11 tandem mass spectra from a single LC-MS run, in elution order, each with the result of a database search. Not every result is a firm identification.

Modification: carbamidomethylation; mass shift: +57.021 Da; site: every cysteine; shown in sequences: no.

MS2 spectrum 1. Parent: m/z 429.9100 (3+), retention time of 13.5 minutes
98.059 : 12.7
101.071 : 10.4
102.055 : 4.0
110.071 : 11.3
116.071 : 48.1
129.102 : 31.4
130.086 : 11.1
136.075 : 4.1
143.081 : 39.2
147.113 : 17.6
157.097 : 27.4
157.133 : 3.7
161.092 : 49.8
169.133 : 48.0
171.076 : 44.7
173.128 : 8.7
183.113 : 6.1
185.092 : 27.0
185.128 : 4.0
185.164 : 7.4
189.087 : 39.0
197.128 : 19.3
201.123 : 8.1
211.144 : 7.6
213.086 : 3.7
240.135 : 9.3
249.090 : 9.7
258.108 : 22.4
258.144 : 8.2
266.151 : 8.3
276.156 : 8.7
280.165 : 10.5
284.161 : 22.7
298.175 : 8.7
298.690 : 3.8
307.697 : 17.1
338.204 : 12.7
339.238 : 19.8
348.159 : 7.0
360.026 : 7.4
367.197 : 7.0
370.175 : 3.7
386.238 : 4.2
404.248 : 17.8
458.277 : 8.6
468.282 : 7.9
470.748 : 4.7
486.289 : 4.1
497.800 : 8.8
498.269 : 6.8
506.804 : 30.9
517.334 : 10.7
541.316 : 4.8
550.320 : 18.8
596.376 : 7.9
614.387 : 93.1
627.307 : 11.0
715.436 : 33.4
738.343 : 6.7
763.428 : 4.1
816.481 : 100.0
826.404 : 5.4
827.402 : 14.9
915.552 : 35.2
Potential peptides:
1. STSPVTTPLKEK | secure
Formula: C56H98N14O20
Intensity explained: 79%
Taxon: Sordaria macrospora
Observed mass: 1286.708 Da
Residues whose order the peaks leave open: S1-T2
Annotation:
147.11,y1
276.16,y2
404.25,y3
517.33,y4
614.39,y5
307.70,y5++
715.44,y6
816.48,y7
915.55,y8
458.28,y8++
506.80,y9++
338.20,y9+++
550.32,y10++
189.09,b2
129.10,y1-H2O
130.09,y1-NH3
258.14,y2-H2O
386.24,y3-H2O
596.38,y5-H2O
298.69,y5-H2O++
497.80,y9-H2O++
541.32,y10-H2O++
171.08,b2-H2O
258.11,b3-H2O
498.27,b10-NH3++
161.09,a2
157.10,int(SP-CO)
169.13,int(PV-CO)
173.13,int(VT-CO)
183.11,int(VT-H2O)
185.09,int(SP)
197.13,int(PV)
201.12,int(VT)
211.14,int(PL)
266.15,int(SPV-H2O)
280.17,int(PVT-H2O)
284.16,int(SPV)
298.18,int(PVT)
339.24,int(PLK)
468.28,int(PLKE)
102.06,imm(E)

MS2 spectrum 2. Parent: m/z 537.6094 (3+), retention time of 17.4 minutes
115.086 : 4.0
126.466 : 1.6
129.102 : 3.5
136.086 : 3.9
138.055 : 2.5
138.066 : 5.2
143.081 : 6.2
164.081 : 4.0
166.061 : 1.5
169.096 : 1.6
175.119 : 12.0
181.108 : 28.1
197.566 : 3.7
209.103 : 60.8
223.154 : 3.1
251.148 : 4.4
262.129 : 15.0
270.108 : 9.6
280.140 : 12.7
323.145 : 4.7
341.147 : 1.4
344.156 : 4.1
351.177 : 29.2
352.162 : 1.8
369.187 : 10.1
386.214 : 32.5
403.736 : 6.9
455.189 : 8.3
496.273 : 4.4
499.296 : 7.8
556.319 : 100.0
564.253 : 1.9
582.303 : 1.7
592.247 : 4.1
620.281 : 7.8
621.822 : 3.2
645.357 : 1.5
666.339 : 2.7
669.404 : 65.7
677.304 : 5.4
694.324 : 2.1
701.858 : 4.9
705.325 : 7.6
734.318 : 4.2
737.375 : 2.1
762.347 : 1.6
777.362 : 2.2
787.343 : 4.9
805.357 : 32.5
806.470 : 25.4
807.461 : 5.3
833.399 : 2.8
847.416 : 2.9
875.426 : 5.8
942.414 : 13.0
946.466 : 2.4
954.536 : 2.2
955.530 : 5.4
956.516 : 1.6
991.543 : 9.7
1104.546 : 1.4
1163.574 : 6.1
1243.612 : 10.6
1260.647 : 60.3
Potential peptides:
1. HAAAPGDGQHLGLPNR | secure
Formula: C68H107N25O21
Intensity explained: 89%
Taxon: Sordaria macrospora
Observed mass: 1609.806 Da
Residues whose order the peaks leave open: G6-D7, P14-N15
Annotation:
175.12,y1
386.21,y3
499.30,y4
556.32,y5
669.40,y6
806.47,y7
403.74,y7++
991.54,y9
496.27,y9++
1163.57,y11
582.30,y11++
1260.65,y12
666.34,y13++
701.86,y14++
737.38,y15++
209.10,b2
280.14,b3
351.18,b4
620.28,b7
677.30,b8
805.36,b9
942.41,b10
369.19,y3-NH3
1243.61,y12-NH3
621.82,y12-H2O++
262.13,b3-H2O
787.34,b9-H2O
181.11,a2
777.36,a9
115.09,int(AA-CO)
143.08,int(AA)
169.10,int(AP)
223.15,int(HL-CO)
251.15,int(HL)
270.11,int(PGD)
323.15,int(GQH)
341.15,int(APGD)
455.19,int(PGDGQ)
592.25,int(PGDGQH)

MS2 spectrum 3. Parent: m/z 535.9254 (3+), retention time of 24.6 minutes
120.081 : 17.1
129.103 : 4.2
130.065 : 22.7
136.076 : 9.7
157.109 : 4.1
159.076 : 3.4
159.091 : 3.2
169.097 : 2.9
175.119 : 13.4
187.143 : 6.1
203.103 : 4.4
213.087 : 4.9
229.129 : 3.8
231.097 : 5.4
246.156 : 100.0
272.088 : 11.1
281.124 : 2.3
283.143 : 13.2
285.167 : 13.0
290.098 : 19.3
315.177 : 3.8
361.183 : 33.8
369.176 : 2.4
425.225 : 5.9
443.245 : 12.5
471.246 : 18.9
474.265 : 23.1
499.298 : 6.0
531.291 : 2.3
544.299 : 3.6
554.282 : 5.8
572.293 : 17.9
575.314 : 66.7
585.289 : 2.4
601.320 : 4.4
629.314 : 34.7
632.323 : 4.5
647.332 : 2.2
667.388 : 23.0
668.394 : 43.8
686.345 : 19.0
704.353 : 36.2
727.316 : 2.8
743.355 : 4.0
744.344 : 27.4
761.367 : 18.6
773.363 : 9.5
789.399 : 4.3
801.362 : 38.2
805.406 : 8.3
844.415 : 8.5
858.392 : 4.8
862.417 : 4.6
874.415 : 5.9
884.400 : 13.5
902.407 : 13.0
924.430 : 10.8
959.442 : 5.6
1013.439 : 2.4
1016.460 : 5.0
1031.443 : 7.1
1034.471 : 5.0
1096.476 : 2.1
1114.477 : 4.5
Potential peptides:
1. RQWTGN[+0.9840]GTETLDAR | secure
Formula: C66H104N22O25
Intensity explained: 70%
Taxon: Sordaria macrospora
Observed mass: 1604.754 Da
Residues whose order the peaks leave open: R1-Q2
Annotation:
175.12,y1
246.16,y2
361.18,y3
474.27,y4
575.31,y5
704.35,y6
805.41,y7
862.42,y8
1034.47,y10
285.17,b2
471.25,b3
572.29,b4
629.31,b5
744.34,b6
801.36,b7
902.41,b8
1031.44,b9
157.11,y1-H2O
229.13,y2-NH3
686.35,y6-H2O
844.42,y8-H2O
959.44,y9-H2O
1016.46,y10-H2O
554.28,b4-H2O
727.32,b6-NH3
884.40,b8-H2O
1013.44,b9-H2O
1114.48,b10-H2O
443.25,a3
544.30,a4
601.32,a5
773.36,a7
874.42,a8
159.08,int(TG)
203.10,int(TE-CO)
213.09,int(TE-H2O)
231.10,int(TE)
159.09,imm(W)

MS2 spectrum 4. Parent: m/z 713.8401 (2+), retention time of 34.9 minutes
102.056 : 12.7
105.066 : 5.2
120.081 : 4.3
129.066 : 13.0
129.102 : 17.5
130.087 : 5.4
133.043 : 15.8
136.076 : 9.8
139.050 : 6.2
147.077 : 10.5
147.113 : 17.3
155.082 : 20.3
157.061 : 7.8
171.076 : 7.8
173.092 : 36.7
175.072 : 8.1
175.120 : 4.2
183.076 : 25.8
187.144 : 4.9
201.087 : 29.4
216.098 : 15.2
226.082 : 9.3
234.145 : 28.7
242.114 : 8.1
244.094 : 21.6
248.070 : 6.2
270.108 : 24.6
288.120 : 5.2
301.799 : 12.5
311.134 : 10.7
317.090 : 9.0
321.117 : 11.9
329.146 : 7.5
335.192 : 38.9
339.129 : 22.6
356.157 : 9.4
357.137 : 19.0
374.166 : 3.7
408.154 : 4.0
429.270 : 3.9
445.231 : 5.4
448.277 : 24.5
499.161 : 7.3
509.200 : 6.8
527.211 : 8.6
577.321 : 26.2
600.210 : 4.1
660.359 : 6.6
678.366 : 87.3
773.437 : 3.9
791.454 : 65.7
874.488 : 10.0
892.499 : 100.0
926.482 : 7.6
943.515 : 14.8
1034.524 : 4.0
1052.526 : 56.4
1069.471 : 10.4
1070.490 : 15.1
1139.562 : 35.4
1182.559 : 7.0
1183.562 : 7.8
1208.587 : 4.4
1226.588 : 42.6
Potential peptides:
1. EASSCTLTQ[+0.9840]LTSK | secure
Formula: C57H99N15O25S
Intensity explained: 71%
Taxon: Sordaria macrospora
Observed mass: 1425.666 Da
Residues whose order the peaks leave open: E1-A2
Annotation:
147.11,y1
234.15,y2
335.19,y3
448.28,y4
577.32,y5
678.37,y6
791.45,y7
892.50,y8
1052.53,y9
1139.56,y10
1226.59,y11
201.09,b2
288.12,b3
129.10,y1-H2O
130.09,y1-NH3
660.36,y6-H2O
773.44,y7-H2O
874.49,y8-H2O
1034.52,y9-H2O
1208.59,y11-H2O
183.08,b2-H2O
270.11,b3-H2O
357.14,b4-H2O
102.06,a1
173.09,a2
147.08,int(SS-CO)
157.06,int(SS-H2O)
175.07,int(SS)
248.07,int(SC)
445.23,int(TLTQ[+0.9840])
133.04,imm(C(cam))

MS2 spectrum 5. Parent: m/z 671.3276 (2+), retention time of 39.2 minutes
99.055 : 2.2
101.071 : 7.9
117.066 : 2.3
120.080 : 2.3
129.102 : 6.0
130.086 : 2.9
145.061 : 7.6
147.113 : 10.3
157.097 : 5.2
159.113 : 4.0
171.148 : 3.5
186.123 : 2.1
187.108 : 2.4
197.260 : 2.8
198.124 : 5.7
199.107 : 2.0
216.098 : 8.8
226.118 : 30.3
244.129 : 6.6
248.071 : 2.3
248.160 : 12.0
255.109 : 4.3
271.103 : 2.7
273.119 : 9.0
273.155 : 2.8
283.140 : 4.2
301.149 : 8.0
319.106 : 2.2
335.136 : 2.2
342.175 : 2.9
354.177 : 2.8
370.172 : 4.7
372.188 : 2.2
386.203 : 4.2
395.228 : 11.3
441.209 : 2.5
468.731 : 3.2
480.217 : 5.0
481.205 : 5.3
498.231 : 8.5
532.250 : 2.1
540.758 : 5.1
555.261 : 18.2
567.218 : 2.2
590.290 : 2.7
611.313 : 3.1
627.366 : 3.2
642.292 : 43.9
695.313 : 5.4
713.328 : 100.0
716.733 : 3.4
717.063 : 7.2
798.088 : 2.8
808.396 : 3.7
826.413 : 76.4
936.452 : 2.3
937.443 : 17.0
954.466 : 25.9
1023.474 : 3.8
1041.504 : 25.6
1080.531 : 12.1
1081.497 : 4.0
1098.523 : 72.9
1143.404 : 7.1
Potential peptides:
1. GSVGSQIASCFTK | secure
Formula: C56H92N16O20S
Intensity explained: 87%
Taxon: Sordaria macrospora
Observed mass: 1340.641 Da
Residues whose order the peaks leave open: G1-S2
Annotation:
147.11,y1
248.16,y2
395.23,y3
555.26,y4
642.29,y5
713.33,y6
826.41,y7
954.47,y8
1041.50,y9
1098.52,y10
145.06,b2
244.13,b3
301.15,b4
129.10,y1-H2O
130.09,y1-NH3
695.31,y6-H2O
808.40,y7-H2O
936.45,y8-H2O
937.44,y8-NH3
468.73,y8-H2O++
1081.50,y10-NH3
540.76,y10-H2O++
590.29,y11-H2O++
226.12,b3-H2O
283.14,b4-H2O
370.17,b5-H2O
498.23,b6-H2O
611.31,b7-H2O
117.07,a2
273.16,a4
157.10,int(VG)
159.11,int(SV-CO)
187.11,int(SV)
216.10,int(SQ)
248.07,int(SC)
255.11,int(GSQ-H2O)
273.12,int(GSQ)
319.11,int(ASC)
372.19,int(VGSQ)
386.20,int(GSQI)
101.07,imm(Q)
120.08,imm(F)

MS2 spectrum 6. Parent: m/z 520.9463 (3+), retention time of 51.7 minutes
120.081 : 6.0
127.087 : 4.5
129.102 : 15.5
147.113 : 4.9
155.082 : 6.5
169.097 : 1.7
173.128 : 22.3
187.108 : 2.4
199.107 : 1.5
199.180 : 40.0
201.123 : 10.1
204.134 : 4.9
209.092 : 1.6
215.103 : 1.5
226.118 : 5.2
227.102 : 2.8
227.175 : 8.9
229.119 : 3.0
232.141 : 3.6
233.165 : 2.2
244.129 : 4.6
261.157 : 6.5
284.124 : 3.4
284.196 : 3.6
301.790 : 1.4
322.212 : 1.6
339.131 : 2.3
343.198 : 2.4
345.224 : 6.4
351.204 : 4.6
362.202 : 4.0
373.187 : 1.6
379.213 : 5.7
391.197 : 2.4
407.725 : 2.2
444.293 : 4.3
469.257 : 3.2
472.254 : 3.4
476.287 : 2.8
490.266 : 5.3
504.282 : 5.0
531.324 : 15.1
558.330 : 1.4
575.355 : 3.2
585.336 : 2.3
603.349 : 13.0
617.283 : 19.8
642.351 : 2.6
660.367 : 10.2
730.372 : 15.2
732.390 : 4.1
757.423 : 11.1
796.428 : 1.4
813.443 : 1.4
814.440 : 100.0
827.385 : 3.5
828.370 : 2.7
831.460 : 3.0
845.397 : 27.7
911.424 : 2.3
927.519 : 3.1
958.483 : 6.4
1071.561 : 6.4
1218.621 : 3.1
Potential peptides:
1. VDKFLIDLD[-18.0106]GTTNK | favoured
2. VDKFLIDLDGT[-18.0106]TNK | outside chance
Localization is not certain.
Taxon: Sordaria macrospora
Observed mass: 1559.817 Da
Annotation (best match):
147.11,y1
261.16,y2
362.20,y3
617.28,y6
730.37,y7
845.40,y8
958.48,y9
1071.56,y10
1218.62,y11
215.10,b2
343.20,b3
490.27,b4
603.35,b5
831.46,b7
129.10,y1-H2O
244.13,y2-NH3
827.39,y8-H2O
828.37,y8-NH3
472.25,b4-H2O
585.34,b5-H2O
813.44,b7-H2O
814.44,b7-NH3
407.73,b7-NH3++
927.52,b8-NH3
187.11,a2
575.36,a5
199.18,int(LI-CO)
201.12,int(ID-CO)
227.18,int(LI)
229.12,int(ID)
391.20,int(DKF)
504.28,int(DKFL)
120.08,imm(F)

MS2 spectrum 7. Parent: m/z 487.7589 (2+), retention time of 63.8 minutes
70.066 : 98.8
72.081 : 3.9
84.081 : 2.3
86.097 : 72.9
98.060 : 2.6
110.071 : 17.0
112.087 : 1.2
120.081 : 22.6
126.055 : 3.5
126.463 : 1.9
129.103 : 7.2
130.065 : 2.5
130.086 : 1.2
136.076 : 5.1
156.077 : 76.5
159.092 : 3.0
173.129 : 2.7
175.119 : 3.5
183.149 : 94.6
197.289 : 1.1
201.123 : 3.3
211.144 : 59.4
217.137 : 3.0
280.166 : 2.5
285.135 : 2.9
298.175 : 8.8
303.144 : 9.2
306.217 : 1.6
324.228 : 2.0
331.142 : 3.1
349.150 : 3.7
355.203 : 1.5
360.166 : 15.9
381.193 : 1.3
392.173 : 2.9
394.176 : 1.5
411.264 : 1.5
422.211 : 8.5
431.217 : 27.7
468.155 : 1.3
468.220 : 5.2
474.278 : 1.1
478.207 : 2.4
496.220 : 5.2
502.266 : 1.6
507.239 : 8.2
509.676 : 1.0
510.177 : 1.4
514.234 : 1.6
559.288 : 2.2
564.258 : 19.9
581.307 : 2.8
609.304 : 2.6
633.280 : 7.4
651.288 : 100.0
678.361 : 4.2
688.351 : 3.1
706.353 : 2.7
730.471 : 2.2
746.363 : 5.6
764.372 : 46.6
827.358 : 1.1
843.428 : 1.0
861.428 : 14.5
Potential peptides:
1. LPLSGFGFH | secure
Formula: C48H67N11O11
Intensity explained: 89%
Taxon: Sordaria macrospora
Observed mass: 973.503 Da
Residues whose order the peaks leave open: none
Annotation:
156.08,y1
303.14,y2
360.17,y3
507.24,y4
564.26,y5
651.29,y6
764.37,y7
861.43,y8
431.22,y8++
211.14,b2
324.23,b3
411.26,b4
285.14,y2-H2O
633.28,y6-H2O
746.36,y7-H2O
422.21,y8-H2O++
306.22,b3-H2O
183.15,a2
173.13,int(LS-CO)
201.12,int(LS)
280.17,int(PLS-H2O)
298.18,int(PLS)
349.15,int(SGFG)
502.27,int(PLSGF)
559.29,int(PLSGFG)
70.07,imm(P)
86.10,imm(L/I)
110.07,imm(H)
120.08,imm(F)

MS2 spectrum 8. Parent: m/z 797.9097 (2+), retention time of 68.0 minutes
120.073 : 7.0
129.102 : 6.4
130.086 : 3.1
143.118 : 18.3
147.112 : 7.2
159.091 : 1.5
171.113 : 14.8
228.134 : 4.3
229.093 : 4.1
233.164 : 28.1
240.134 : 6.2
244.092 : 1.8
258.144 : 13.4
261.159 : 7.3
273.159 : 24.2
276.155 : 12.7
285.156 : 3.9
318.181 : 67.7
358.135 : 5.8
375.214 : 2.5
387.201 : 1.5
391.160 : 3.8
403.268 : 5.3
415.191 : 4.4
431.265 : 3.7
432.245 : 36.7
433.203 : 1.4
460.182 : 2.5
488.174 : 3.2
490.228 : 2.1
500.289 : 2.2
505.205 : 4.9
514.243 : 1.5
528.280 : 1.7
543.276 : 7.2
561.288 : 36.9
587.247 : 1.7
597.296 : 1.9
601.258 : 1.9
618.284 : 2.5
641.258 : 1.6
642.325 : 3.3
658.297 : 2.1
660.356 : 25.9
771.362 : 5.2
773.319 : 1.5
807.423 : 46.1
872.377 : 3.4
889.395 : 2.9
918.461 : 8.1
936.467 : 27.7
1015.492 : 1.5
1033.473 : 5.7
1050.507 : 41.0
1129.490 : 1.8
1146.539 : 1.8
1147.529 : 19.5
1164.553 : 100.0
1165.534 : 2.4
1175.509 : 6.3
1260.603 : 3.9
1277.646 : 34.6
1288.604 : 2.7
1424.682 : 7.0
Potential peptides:
1. GLFINNEFVEGVEK | secure
Formula: C73H111N17O23
Intensity explained: 86%
Taxon: Sordaria macrospora
Observed mass: 1593.805 Da
Residues whose order the peaks leave open: G1-L2, G11-V12
Annotation:
147.11,y1
276.16,y2
432.25,y4
561.29,y5
660.36,y6
807.42,y7
936.47,y8
1050.51,y9
1164.55,y10
1277.65,y11
171.11,b2
318.18,b3
431.27,b4
129.10,y1-H2O
130.09,y1-NH3
258.14,y2-H2O
543.28,y5-H2O
918.46,y8-H2O
1033.47,y9-NH3
1147.53,y10-NH3
1260.60,y11-NH3
528.28,b5-NH3
642.33,b6-NH3
771.36,b7-NH3
1146.54,b10-NH3
143.12,a2
403.27,a4
228.13,int(IN)
229.09,int(NN)
233.16,int(LF-CO)
244.09,int(NE)
261.16,int(LF)
358.14,int(NNE)
391.16,int(NEF)
490.23,int(NEFV)
505.21,int(NNEF)

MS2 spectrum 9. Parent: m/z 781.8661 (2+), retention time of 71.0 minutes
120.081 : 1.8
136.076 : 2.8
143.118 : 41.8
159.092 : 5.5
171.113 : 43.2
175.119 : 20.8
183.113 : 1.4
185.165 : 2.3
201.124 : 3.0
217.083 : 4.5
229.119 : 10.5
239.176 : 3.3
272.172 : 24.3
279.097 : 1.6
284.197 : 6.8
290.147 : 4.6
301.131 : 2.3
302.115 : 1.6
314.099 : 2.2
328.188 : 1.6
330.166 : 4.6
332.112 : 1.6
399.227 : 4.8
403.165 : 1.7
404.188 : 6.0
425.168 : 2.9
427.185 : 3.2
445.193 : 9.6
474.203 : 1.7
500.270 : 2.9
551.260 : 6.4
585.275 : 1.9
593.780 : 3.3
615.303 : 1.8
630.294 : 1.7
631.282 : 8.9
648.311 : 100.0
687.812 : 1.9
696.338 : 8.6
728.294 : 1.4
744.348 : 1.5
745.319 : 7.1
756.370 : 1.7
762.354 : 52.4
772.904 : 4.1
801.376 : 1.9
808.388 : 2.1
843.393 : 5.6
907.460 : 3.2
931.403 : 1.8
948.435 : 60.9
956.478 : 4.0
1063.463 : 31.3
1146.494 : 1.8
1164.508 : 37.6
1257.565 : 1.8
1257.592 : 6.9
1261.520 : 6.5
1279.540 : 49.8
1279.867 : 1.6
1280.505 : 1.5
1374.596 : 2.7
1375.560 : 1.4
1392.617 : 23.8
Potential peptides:
1. AVLDTDWNPFNDR | secure
Formula: C69H99N19O23
Intensity explained: 87%
Taxon: Sordaria macrospora
Observed mass: 1561.718 Da
Residues whose order the peaks leave open: A1-V2
Annotation:
175.12,y1
290.15,y2
404.19,y3
551.26,y4
648.31,y5
762.35,y6
948.44,y7
1063.46,y8
1164.51,y9
1279.54,y10
1392.62,y11
171.11,b2
284.20,b3
399.23,b4
500.27,b5
615.30,b6
801.38,b7
630.29,y5-H2O
631.28,y5-NH3
744.35,y6-H2O
745.32,y6-NH3
931.40,y7-NH3
1146.49,y9-H2O
1261.52,y10-H2O
1374.60,y11-H2O
687.81,y11-H2O++
143.12,a2
201.12,int(LD-CO)
217.08,int(DT)
229.12,int(LD)
301.13,int(WN)
302.12,int(DW)
314.10,int(DTD-H2O)
328.19,int(VLD)
330.17,int(LDT)
332.11,int(DTD)
403.17,int(TDW)
445.19,int(LDTD)
474.20,int(PFND)
120.08,imm(F)
159.09,imm(W)

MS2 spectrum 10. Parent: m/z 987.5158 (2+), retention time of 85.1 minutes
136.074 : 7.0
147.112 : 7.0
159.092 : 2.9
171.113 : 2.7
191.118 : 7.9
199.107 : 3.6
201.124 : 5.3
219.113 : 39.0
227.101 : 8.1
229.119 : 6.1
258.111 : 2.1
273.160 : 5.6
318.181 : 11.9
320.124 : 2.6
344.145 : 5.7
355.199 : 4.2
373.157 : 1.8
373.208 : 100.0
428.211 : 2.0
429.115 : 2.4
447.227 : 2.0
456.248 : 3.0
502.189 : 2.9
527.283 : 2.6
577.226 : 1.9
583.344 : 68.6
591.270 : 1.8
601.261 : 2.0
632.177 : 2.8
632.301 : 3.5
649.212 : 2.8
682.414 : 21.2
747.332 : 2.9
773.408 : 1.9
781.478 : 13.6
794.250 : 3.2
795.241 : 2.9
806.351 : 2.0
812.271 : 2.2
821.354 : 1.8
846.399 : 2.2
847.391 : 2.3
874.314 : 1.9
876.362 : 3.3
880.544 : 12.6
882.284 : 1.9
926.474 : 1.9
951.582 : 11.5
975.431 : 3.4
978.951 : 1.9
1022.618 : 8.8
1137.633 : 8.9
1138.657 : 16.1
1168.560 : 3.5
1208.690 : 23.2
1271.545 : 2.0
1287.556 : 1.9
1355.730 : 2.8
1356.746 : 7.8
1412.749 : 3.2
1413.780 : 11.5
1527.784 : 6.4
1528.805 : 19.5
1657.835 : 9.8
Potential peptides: not identified
Observed mass: 1973.017 Da

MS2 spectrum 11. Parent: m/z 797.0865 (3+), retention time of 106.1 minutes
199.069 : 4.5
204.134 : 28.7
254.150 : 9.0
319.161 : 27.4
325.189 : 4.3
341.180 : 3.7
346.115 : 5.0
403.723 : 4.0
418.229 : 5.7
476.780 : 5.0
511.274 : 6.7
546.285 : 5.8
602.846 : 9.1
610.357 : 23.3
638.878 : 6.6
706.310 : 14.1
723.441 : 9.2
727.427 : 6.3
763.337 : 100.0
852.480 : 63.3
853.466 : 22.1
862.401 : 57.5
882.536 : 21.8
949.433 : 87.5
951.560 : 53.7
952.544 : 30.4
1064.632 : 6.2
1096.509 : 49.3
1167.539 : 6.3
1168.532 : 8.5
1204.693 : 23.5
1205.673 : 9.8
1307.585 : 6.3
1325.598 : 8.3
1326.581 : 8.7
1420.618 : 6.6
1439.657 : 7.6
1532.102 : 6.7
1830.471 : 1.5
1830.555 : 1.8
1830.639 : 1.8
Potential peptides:
1. [-18.0106]-ELKGTVLEVLGTAFSVGCQVDGK | uncertain
Observed mass: 2388.238 Da
Annotation:
204.13,y2
319.16,y3
418.23,y4
546.29,y5
706.31,y6
763.34,y7
862.40,y8
949.43,y9
1096.51,y10
1167.54,y11
1325.60,y13
610.36,b6
723.44,b7
852.48,b8
951.56,b9
1064.63,b10
1307.59,y13-H2O
1204.69,b12-H2O
1205.67,b12-NH3
602.85,b12-H2O++
346.12,int(GCQ)
1168.53,y11 iso1

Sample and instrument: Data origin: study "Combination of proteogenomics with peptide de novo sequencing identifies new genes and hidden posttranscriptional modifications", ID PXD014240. The sample comes from Sordaria macrospora. Recorded for this sample: strain: R19027 (wild type); genotype: wild type; genome: PRJNA391581; material: mycelium; time: 7 days; medium: BMM liquid medium; method: trypsin digestion, pH 8. Cleaved with trypsin.